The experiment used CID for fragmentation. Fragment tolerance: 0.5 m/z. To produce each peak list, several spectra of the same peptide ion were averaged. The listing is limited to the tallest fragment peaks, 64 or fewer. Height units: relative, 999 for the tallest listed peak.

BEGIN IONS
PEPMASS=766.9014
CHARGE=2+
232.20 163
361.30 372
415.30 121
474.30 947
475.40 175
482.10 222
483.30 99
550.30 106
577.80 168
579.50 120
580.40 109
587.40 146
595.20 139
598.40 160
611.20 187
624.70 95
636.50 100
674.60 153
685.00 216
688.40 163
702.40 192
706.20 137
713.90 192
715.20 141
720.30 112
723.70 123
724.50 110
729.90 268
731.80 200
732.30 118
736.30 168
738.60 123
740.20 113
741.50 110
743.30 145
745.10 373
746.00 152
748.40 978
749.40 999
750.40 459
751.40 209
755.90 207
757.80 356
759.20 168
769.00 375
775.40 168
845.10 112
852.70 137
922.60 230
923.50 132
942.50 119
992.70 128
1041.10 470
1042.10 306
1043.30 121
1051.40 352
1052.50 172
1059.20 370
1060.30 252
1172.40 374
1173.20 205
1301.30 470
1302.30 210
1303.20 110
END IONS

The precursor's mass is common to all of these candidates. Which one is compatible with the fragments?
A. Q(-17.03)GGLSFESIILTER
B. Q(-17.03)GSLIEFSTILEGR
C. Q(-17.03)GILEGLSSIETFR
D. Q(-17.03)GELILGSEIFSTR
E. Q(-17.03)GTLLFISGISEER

It is B, Q(-17.03)GSLIEFSTILEGR. How many b and y ions does each candidate match? 1 for A, 14 for B, 0 for C, 0 for D and 0 for E.

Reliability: 99%
Fragment ions: 232.20 is y2, 361.30 is y3, 474.30 is y4, 475.40 is y4+i, 482.10 is b5, 483.30 is b5+i, 587.40 is y5, 611.20 is b6, 688.40 is y6, 740.20 is b7-H2O, 757.80 is precursor-H2O^2, 775.40 is y7, 845.10 is b8, 922.60 is y8, 923.50 is y8+i, 1051.40 is y9, 1052.50 is y9+i, 1059.20 is b10, 1060.30 is b10+i, 1172.40 is b11, 1301.30 is b12, 1302.30 is b12+i